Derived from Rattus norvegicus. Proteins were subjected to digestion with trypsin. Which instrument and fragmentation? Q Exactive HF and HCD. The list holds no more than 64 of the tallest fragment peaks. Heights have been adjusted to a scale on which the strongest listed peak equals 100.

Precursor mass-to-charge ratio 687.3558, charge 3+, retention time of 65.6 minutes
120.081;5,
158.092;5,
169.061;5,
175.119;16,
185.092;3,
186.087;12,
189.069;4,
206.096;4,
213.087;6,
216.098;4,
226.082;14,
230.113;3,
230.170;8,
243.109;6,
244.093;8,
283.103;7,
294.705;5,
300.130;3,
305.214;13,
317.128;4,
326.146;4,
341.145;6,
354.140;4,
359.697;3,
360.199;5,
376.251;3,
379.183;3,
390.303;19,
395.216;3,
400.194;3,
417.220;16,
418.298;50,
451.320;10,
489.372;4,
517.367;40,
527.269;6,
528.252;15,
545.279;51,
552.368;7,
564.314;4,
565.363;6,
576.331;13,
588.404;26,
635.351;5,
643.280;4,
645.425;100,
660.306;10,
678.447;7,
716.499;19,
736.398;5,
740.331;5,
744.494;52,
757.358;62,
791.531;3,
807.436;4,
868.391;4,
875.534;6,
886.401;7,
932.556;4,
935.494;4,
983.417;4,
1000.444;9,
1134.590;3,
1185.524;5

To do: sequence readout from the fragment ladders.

The precursor is at m/z 687.3558, its charge is 3+, and its neutral mass is 2059.046 Da.

y ladder from the C-terminus, baseline water + proton = 19.018:
y1 175.119: +156.101 = R
y3 360.199: +185.080 = a gap that could be A + N, or G + Q
y4 417.220: +57.021 = G
y5 545.279: +128.059 = Q
y6 660.306: +115.027 = D
y7 757.358: +97.052 = P
y8 886.401: +129.043 = E
y9 1000.444: +114.043 = N
y11 1185.524: +185.080 = a gap that could be A + N, or G + Q
Going from the last y ion to the whole peptide (MH+): 874.53 = a gap, not read here

Stepping through the b ions from the N-terminus, beginning from a proton (1.007):
b1 418.298: +417.291 = L/I with the terminal +304.21
b2 517.367: +99.069 = V
b3 588.404: +71.037 = A
b4 645.425: +57.021 = G
b5 744.494: +99.069 = V
b6 875.534: +131.040 = M
b7 932.556: +57.022 = G

The complement of y 1000.444 lies 128.06 from b 932.556: Q

From these steps alone: [+304.2071]-LVAGVMGQNEPDQG[185.080 Da]R. I and L are not distinguished.

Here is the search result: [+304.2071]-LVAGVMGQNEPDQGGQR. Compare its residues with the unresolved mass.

Gap 185.080 -> GQ (185.080)
The whole peptide comes to 2059.044 Da, against 2059.046 measured.

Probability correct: 0.99
Annotation: [(158.092, "y1-NH3"), (175.119, "y1"), (185.092, "int(PD-CO)"), (186.087, "int(GQ)"), (189.069, "int(MG)"), (213.087, "int(PD)"), (216.098, "int(NE-CO)"), (226.082, "int(NE-H2O)"), (243.109, "int(QN)"), (244.093, "int(NE)"), (300.130, "int(GQN)"), (305.214, "intact tag"), (317.128, "int(MGQ)"), (341.145, "int(NEP)"), (360.199, "y3"), (379.183, "y7^2"), (390.303, "a1"), (400.194, "y4-NH3"), (417.220, "y4"), (418.298, "b1"), (489.372, "a2"), (517.367, "b2"), (528.252, "y5-NH3"), (545.279, "y5"), (588.404, "b3"), (643.280, "y6-NH3"), (645.425, "b4"), (660.306, "y6"), (716.499, "a5"), (740.331, "y7-NH3"), (744.494, "b5"), (757.358, "y7"), (868.391, "y8-H2O"), (875.534, "b6"), (886.401, "y8"), (932.556, "b7"), (983.417, "y9-NH3"), (1000.444, "y9"), (1185.524, "y11")]
Likely also present: [+304.2071]-AGMATAQAQHLLNK[+304.2071]/3 at m/z 688.06, with y1 451.320, b3 564.314, y2 565.363, b4 635.351, y3 678.447, b5 736.398, y4 791.531, b6 807.436, b7 935.494, b9 1134.590